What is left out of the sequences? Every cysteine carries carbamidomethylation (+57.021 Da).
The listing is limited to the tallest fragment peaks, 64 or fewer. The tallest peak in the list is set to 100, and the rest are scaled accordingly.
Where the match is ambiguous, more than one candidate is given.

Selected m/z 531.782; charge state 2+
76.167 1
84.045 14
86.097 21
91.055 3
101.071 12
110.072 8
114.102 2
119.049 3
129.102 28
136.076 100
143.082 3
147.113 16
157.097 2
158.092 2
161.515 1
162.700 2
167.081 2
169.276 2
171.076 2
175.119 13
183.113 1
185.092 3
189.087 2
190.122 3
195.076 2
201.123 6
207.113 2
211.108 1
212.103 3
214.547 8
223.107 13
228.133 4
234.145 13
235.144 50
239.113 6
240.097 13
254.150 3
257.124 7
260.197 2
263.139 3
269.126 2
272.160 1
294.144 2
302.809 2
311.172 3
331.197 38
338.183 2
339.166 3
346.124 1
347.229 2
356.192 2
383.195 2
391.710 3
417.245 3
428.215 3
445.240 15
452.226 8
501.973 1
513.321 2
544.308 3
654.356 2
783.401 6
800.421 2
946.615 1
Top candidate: YVQQVNPSK (99%)
Mods: none | Theoretical neutral mass: 1061.5506 Da | Share of listed intensity explained: 68% | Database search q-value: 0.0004 | Protein: Clathrin heavy chain (CHC1, P22137) | Species: Saccharomyces cerevisiae | Measured neutral mass: 1061.549 Da | Specificity: one end was not made by the enzyme | Order not fixed by the main ion series: Y1-V2
Matched peaks:
84.045  immonium Q-NH3
101.071  immonium Q
129.102  y1-H2O
136.076  immonium Y
147.113  y1
157.097  internal PS-CO
167.081  internal PS-H2O
185.092  internal PS
212.103  internal NP
228.133  internal VQ
234.145  y2
235.144  a2
257.124  internal QQ
263.139  b2
311.172  internal VNP
331.197  y3
356.192  internal VQQ
391.710  y7-H2O^2+
428.215  y4-NH3
445.240  y4
544.308  y5
654.356  y6-H2O
783.401  y7-NH3
800.421  y7

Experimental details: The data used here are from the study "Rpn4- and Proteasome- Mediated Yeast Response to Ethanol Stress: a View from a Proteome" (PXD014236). The sample analysed here came from Saccharomyces cerevisiae. The sample: medium: YPD. The peptides result from digestion with trypsin. The instrument used was Q Exactive HF.